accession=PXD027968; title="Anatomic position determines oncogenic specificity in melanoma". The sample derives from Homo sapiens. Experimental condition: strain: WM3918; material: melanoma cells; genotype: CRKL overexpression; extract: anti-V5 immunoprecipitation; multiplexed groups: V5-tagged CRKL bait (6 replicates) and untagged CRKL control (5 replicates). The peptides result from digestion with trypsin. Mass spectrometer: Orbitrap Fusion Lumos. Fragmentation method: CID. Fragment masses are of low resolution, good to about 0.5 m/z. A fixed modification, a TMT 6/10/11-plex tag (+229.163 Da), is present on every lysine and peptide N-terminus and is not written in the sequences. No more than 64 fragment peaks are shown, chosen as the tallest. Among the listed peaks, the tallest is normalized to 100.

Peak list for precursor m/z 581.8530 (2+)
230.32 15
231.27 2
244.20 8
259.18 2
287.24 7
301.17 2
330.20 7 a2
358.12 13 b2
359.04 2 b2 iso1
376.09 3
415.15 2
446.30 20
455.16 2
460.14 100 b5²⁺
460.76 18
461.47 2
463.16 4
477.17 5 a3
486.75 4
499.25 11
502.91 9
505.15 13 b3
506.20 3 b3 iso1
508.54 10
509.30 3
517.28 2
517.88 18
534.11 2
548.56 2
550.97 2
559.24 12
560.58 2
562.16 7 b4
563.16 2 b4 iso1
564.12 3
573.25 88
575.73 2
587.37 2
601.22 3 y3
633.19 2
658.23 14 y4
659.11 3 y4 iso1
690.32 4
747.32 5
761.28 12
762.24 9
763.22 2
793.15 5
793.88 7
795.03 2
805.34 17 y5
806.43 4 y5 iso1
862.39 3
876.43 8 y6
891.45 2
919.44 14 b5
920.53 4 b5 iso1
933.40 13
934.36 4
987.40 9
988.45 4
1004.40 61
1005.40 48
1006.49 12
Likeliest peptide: GAFGKPQ
P(correct): 0.98
PTMs: only the fixed ones
Elemental formula: C48[13C]8H89N11[15N]2O13
Mass error: +0.2 ppm
Matched intensity: 32%
Neutral mass: 1161.691 Da